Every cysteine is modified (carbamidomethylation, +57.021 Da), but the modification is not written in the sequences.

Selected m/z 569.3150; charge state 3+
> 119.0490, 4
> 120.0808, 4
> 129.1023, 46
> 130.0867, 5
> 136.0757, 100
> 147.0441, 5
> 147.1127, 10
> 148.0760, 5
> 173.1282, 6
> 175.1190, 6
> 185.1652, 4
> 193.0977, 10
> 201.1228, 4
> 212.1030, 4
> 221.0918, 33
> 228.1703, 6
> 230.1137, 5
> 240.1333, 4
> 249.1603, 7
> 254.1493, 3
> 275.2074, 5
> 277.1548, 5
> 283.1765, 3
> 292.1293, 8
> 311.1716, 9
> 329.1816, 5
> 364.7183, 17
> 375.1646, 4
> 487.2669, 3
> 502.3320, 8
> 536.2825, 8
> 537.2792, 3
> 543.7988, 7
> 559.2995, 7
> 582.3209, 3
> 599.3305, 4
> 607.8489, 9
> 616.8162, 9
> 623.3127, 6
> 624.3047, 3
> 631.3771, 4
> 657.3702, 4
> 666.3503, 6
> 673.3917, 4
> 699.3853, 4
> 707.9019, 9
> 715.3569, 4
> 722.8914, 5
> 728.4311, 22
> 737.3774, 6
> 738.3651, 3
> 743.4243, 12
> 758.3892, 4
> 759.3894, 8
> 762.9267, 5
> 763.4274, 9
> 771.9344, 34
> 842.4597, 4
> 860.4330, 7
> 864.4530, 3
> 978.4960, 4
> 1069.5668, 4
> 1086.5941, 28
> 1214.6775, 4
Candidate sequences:
#1 YGATVKPFNPEVQKK - confident
PTMs: none
Calculated mass: 1704.9199 Da
Precursor error: +1.9 ppm
Cleavages seen: 11 of 14
Precursor neutral mass: 1704.923 Da
Fragment ions:
120.0808 immonium F
129.1023 y1-H2O+
130.0867 y1-NH3+
136.0757 immonium Y
147.1127 y1+
173.1282 TV-CO internal
193.0977 a2+
201.1228 TV internal
212.1030 NP internal
221.0918 b2+
228.1703 VK internal
230.1137 GAT internal
275.2074 y2+
292.1293 b3+
329.1816 GATV internal
364.7183 y6++
375.1646 b4-H2O+
487.2669 KPFN internal
502.3320 y4+
543.7988 y9++
582.3209 PEVQK internal
599.3305 y10-NH3++
607.8489 y10++
631.3771 y5+
699.3853 b7-H2O+
707.9019 y12++
728.4311 y6+
743.4243 y13++
762.9267 y14-H2O++
763.4274 y14-NH3++
771.9344 y14++
842.4597 y7+
864.4530 b8+
978.4960 b9+
1069.5668 y9-NH3+
1086.5941 y9+
1214.6775 y10+

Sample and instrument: The digesting enzyme was trypsin.